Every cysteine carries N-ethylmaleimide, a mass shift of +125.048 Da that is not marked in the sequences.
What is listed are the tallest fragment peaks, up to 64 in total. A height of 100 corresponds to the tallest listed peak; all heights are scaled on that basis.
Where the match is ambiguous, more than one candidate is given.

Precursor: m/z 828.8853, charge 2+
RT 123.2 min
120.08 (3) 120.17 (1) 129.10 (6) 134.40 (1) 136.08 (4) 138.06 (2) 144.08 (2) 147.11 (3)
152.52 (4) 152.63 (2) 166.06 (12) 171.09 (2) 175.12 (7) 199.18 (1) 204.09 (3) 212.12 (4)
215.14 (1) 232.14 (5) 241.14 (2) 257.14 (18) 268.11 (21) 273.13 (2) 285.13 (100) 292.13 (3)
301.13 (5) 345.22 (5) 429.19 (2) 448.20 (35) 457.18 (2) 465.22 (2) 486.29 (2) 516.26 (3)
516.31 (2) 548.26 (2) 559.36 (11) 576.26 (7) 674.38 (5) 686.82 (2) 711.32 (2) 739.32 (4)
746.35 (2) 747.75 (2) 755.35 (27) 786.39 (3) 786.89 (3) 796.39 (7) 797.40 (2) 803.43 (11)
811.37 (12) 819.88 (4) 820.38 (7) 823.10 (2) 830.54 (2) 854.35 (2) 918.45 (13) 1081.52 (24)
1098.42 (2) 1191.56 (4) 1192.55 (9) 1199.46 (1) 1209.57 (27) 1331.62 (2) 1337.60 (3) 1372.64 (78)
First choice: FHYQYDEDTILGR
Match confidence: 99%
Runners-up: n/a
Chemical formula: C75H105N19O24
Calculated mass: 1655.7580 Da
Share of listed intensity explained: 79%
Bond coverage: 12 of 12
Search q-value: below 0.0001
Protein match: ATP-dependent helicase brm (brm, P25439)
Protein's organism: Drosophila melanogaster
Ion assignments: 285.13 is b2, 1372.64 is y11, 448.20 is b3, 755.35 is y12++, 1209.57 is y10, 1081.52 is y9, 257.14 is a2, 918.45 is y8, 559.36 is y5, 803.43 is y7, 1192.55 is y10-NH3, 576.26 is b4, 820.38 is p-NH3++, 175.12 is y1, 301.13 is internal-HY, 232.14 is y2, 345.22 is y3, 674.38 is y6, 739.32 is b5, 1191.56 is y10-H2O, 136.08 is imm. Y, 819.88 is p-H2O++, 120.08 is imm. F, 292.13 is internal-YQ, 1098.42 is b8, 429.19 is internal-HYQ, 273.13 is internal-HY-CO, 854.35 is b6, 746.35 is y12-H2O++, 711.32 is a5, 686.82 is y11++, 548.26 is a4, 1199.46 is b9, 215.14 is internal-TI

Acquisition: Material from Drosophila melanogaster was analysed. Digestion protease: trypsin. MS instrument: Q Exactive Plus | fragmentation: HCD.